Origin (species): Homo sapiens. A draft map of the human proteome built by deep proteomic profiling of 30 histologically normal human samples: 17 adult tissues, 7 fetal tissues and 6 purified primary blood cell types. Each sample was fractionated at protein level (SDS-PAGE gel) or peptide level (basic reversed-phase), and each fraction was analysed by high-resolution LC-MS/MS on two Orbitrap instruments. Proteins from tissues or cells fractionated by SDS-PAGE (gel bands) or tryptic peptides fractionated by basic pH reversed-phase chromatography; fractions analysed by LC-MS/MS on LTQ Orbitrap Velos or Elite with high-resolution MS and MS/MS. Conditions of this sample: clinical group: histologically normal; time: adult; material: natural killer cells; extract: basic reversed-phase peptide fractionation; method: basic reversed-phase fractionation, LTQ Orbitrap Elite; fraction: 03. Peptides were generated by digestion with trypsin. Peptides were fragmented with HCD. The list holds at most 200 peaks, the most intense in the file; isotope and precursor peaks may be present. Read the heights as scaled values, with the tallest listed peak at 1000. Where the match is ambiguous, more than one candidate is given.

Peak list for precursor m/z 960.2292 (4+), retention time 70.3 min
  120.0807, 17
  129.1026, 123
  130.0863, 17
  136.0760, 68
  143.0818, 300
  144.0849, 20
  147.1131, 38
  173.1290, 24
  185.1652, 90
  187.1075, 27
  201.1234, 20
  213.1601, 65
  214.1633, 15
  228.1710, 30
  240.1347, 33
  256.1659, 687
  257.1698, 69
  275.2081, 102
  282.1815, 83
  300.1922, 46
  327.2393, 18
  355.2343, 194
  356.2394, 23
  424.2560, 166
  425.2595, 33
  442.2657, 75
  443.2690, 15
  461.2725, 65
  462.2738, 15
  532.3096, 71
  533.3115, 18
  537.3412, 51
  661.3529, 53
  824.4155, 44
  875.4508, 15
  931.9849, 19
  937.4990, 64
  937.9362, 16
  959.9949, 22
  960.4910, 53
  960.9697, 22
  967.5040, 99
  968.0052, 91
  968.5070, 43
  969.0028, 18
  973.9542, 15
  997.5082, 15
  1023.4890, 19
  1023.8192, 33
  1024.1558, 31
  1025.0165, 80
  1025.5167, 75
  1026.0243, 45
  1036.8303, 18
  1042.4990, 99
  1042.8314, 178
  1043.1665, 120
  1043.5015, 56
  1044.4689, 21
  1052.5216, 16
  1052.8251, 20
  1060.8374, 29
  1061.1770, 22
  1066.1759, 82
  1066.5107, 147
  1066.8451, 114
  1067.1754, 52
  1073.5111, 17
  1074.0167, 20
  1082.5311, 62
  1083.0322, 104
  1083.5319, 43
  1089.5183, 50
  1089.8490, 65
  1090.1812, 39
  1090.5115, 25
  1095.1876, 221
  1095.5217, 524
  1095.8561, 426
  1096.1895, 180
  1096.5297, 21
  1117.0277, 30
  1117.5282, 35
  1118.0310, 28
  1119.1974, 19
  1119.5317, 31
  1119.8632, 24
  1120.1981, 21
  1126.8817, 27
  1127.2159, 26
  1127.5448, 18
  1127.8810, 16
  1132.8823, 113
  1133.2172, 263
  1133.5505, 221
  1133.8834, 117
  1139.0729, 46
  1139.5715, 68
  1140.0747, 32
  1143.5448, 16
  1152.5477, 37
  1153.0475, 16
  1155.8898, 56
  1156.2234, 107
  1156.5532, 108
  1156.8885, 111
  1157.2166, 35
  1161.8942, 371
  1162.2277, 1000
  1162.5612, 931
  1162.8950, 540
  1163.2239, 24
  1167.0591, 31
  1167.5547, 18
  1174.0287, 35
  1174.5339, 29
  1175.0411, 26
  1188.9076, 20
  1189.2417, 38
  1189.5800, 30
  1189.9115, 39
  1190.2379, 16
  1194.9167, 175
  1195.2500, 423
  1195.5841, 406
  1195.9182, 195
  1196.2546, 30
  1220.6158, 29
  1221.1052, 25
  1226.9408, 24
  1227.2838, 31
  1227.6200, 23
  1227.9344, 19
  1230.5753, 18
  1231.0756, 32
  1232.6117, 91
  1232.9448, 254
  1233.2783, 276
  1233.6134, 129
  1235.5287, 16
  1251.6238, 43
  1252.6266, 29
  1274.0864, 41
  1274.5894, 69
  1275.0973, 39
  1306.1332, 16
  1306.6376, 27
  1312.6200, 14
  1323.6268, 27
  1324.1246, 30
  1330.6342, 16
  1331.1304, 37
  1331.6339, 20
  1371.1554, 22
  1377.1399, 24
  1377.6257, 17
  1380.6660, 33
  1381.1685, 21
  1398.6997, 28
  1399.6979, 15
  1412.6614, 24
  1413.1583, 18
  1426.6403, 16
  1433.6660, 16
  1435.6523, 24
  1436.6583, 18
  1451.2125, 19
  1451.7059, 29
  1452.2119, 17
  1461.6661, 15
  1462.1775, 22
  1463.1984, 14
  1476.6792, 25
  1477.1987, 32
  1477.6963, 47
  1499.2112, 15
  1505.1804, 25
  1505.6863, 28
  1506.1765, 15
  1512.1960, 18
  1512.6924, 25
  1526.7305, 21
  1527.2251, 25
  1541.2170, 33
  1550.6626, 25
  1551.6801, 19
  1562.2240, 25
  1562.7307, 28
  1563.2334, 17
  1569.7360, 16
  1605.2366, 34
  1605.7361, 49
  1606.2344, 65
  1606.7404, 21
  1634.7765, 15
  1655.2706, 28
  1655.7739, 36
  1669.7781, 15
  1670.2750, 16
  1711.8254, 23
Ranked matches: {"[+43.0058]-VLVSLSAGGRDEGNYLDDALVRQDAQDLYEAGEKK": "high, 99%"}
PTMs: carbamylation on the N-terminus
Calculated monoisotopic mass: 3836.8817 Da
Explained peaks: 129.10 [y1-H2O] | 130.09 [y1-NH3] | 136.08 [Y immonium] | 143.08 [b1] | 144.08 [b1 iso1] | 147.11 [y1] | 173.13 [SL-CO internal] | 185.17 [LV-CO internal] | 187.11 [VS internal] | 201.12 [SL internal] | 213.16 [LV internal] | 214.16 [LV internal iso1] | 228.17 [a2] | 256.17 [b2] | 257.17 [b2 iso1] | 275.21 [y2] | 282.18 [LVS-H2O internal] | 300.19 [LVS internal] | 327.24 [a3] | 355.23 [b3] | 356.24 [b3 iso1] | 424.26 [b4-H2O] | 425.26 [b4-H2O iso1] | 442.27 [b4] | 443.27 [b4 iso1] | 461.27 [y4] | 462.27 [y4 iso1] | 532.31 [y5] | 533.31 [y5 iso1] | 537.34 [b5-H2O] | 661.35 [y6] | 824.42 [y7] | 875.45 [y15^2+] | 931.98 [y16^2+] | 937.50 [y8] | 967.50 [y17^2+] | 968.01 [y17^2+ iso1] | 968.51 [y17^2+ iso2] | 969.00 [y17^2+ iso3] | 1023.49 [y27^3+] | 1023.82 [y27^3+ iso1] | 1024.16 [y27^3+ iso2] | 1025.02 [y18^2+] | 1025.52 [y18^2+ iso1] | 1026.02 [y18^2+ iso2] | 1042.50 [y28^3+] | 1042.83 [y28^3+ iso1] | 1043.17 [y28^3+ iso2] | 1043.50 [y28^3+ iso3] | 1052.52 [y9] | 1066.18 [y29^3+] | 1066.51 [y29^3+ iso1] | 1066.85 [y29^3+ iso2] | 1067.18 [y29^3+ iso3] | 1082.53 [y19^2+] | 1083.03 [y19^2+ iso1] | 1083.53 [y19^2+ iso2] | 1095.19 [y30^3+] | 1095.52 [y30^3+ iso1] | 1095.86 [y30^3+ iso2] | 1096.19 [y30^3+ iso3] | 1132.88 [y31^3+] | 1133.22 [y31^3+ iso1] | 1133.55 [y31^3+ iso2] | 1133.88 [y31^3+ iso3] | 1139.07 [y20^2+] | 1139.57 [y20^2+ iso1] | 1140.07 [y20^2+ iso2] | 1161.89 [y32^3+] | 1162.23 [y32^3+ iso1] | 1162.56 [y32^3+ iso2] | 1162.90 [y32^3+ iso3] | 1194.92 [y33^3+] | 1195.25 [y33^3+ iso1] | 1195.58 [y33^3+ iso2] | 1195.92 [y33^3+ iso3] | 1220.62 [y21^2+] | 1232.61 [y34^3+] | 1232.94 [y34^3+ iso1] | 1233.28 [y34^3+ iso2] | 1233.61 [y34^3+ iso3] | 1251.62 [y11] | 1252.63 [y11 iso1] | 1306.13 [y23^2+] | 1306.64 [y23^2+ iso1] | 1398.70 [b14] | 1399.70 [b14 iso1] | 1451.21 [b27^2+] | 1451.71 [b27^2+ iso1] | 1452.21 [b27^2+ iso2]